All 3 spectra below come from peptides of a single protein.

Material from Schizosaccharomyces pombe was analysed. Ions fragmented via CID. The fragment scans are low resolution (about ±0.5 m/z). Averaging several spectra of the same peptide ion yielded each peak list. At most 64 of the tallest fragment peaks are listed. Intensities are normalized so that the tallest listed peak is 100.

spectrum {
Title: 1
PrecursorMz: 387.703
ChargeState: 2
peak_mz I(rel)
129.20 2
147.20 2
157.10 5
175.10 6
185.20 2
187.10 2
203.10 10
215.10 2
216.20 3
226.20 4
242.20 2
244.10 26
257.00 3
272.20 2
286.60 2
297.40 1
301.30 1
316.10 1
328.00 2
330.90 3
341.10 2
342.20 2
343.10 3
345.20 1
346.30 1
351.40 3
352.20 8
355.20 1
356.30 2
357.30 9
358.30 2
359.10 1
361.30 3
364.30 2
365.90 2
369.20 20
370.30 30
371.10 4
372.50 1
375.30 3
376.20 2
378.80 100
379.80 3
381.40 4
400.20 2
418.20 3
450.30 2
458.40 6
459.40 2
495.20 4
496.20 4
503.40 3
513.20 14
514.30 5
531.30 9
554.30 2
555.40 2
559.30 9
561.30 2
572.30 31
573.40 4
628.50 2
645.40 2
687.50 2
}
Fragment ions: 378.80 (parent-H2O(2+)) | 572.30 (y5) | 244.10 (y2) | 513.20 (b5-H2O) | 203.10 (b2) | 357.30 (y3) | 531.30 (b5) | 175.10 (a2) | 458.40 (y4) | 226.20 (y2-H2O) | 573.40 (y5 isotope) | 418.20 (b4) | 147.20 (y1) | 129.20 (y1-H2O) | 554.30 (y5-H2O) | 459.40 (y4 isotope) | 358.30 (y3 isotope)
Peptide candidates:
1. SDNTLPK: confident

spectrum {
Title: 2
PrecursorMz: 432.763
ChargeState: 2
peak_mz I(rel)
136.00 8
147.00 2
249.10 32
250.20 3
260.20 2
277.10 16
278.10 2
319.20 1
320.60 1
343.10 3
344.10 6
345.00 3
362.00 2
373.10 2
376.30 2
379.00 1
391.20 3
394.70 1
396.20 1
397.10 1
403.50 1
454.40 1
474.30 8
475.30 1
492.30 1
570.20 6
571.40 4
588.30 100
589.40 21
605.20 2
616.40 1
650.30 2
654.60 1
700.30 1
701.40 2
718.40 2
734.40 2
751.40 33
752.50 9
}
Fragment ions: 588.30 (y5) | 751.40 (y6) | 249.10 (a2) | 589.40 (y5 isotope) | 277.10 (b2) | 752.50 (y6 isotope) | 136.00 (imm Y) | 474.30 (y4) | 570.20 (y5-H2O) | 391.20 (b3) | 718.40 (b6) | 260.20 (y2) | 475.30 (y4 isotope)
Peptide candidates:
1. IYNTLLK: confident

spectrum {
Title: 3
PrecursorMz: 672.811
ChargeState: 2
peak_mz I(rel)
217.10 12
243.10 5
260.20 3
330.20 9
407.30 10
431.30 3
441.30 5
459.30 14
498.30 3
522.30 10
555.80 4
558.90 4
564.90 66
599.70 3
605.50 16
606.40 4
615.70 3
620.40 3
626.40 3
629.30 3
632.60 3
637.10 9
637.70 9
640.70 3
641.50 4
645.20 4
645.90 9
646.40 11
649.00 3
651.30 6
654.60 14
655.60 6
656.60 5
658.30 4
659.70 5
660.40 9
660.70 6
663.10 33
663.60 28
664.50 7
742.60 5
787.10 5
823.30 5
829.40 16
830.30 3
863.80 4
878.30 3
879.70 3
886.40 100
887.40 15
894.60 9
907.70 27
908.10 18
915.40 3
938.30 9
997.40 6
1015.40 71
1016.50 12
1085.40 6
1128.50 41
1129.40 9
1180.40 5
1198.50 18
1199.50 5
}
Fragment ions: 886.40 (y7) | 1015.40 (y8) | 564.90 (y9(2+)) | 1128.50 (y9) | 663.60 (parent-H2O(2+)) | 1198.50 (b10) | 829.40 (y6) | 887.40 (y7 isotope) | 459.30 (b4) | 217.10 (b2) | 1016.50 (y8 isotope) | 407.30 (y3) | 522.30 (y4) | 330.20 (b3) | 938.30 (b8) | 1129.40 (y9 isotope) | 651.30 (y5-H2O) | 997.40 (y8-H2O) | 1085.40 (b9) | 823.30 (b7) | 441.30 (b4-H2O) | 243.10 (y2-NH3) | 1199.50 (b10 isotope) | 658.30 (b6-H2O) | 431.30 (a4) | 830.30 (y6 isotope) | 629.30 (y10(2+)) | 498.30 (b5-H2O) | 260.20 (y2)
Peptide candidates:
1. SEIEGC[+57.0215]FDFLK: confident

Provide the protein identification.
Threonine--tRNA ligase, cytoplasmic (ths1, P87144).

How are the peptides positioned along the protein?
IYNTLLK (320-326), SEIEGCFDFLK (442-452), SDNTLPK (632-638).

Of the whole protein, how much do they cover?
4% coverage, from 25 of 703 residues.